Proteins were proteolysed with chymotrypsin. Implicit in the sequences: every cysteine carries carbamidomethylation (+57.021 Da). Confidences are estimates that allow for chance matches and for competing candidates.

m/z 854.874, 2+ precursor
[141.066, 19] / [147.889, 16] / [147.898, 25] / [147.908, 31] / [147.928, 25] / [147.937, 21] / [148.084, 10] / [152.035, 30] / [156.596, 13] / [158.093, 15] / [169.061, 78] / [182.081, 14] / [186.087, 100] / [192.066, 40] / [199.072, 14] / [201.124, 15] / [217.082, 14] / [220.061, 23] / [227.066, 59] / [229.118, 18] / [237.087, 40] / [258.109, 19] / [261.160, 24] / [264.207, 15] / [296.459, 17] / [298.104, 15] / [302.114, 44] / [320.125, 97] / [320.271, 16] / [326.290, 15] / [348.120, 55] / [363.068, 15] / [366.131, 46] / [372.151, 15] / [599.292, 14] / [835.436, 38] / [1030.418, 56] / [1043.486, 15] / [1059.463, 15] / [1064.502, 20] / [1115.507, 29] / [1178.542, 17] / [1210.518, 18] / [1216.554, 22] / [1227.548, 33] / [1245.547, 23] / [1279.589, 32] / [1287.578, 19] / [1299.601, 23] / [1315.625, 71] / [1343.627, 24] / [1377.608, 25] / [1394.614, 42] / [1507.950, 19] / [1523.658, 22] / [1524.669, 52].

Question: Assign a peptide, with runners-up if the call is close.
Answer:
1) GQEDTNNDRITVEW(diox) (confidence 0.90)

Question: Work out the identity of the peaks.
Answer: a2+ 158.093 | b2-NH3+ 169.061 | b2+ 186.087 | internal DT-H2O 199.072 | internal TV 201.124 | internal DT 217.082 | internal VE 229.118 | y1+ 237.087 | internal QE 258.109 | b3-NH3+ 298.104 | y2-H2O+ 348.120 | y2+ 366.131 | y6+ 835.436 | b9+ 1030.418 | y8+ 1064.502 | y9+ 1178.542 | y10+ 1279.589 | a12+ 1315.625 | b12+ 1343.627 | y11-NH3+ 1377.608 | y11+ 1394.614 | y12+ 1523.658